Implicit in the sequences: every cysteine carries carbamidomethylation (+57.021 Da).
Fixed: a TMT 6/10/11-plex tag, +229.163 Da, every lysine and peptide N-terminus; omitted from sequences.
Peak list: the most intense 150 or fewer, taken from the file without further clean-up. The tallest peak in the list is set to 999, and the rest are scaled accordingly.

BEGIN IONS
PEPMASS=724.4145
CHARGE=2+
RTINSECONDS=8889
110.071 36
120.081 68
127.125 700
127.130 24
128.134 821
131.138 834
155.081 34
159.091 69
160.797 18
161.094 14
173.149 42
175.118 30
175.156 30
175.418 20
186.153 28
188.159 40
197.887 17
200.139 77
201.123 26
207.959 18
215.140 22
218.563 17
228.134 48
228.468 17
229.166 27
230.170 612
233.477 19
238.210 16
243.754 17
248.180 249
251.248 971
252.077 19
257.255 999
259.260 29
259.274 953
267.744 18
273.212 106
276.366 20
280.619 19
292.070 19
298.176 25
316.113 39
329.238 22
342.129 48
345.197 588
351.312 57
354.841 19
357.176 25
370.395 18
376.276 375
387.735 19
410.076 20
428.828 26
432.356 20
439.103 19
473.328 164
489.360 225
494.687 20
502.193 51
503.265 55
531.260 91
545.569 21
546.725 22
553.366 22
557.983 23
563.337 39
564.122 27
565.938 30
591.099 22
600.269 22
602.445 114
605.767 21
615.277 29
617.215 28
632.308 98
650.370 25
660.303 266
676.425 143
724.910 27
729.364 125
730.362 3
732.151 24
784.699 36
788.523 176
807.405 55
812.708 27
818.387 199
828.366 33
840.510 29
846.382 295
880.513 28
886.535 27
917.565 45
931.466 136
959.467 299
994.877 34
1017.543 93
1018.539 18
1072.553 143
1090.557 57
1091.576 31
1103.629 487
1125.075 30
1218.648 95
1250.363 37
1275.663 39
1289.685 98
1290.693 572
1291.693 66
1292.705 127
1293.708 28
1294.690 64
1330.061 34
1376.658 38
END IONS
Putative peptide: N(deam)GEEWLIK
ID confidence: confident, 99%
Competing matches: none found
Mods: deamidation on N1 | Calculated mass: 1446.8124 Da | Bonds covered: 6 of 7 | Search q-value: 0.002
Peak identities:
376.276,y1
489.360,y2
602.445,y3
788.523,y4
917.565,y5
1103.629,y7
345.197,b1
531.260,b3
660.303,b4
846.382,b5
959.467,b6
1072.553,b7
828.366,b5-18
503.265,a3
632.308,a4
818.387,a5
931.466,a6
316.113,int(GEE)
502.193,int(GEEW)
159.091,imm. W
230.170,intact tag
127.125,reporter ion
127.130,reporter ion
128.134,reporter ion
131.138,reporter ion

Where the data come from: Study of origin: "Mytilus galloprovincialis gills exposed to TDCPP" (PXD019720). Sample from Mytilus galloprovincialis. The protein sample was treated with trypsin for digestion. Tandem mass spectra were obtained on LTQ Orbitrap Elite.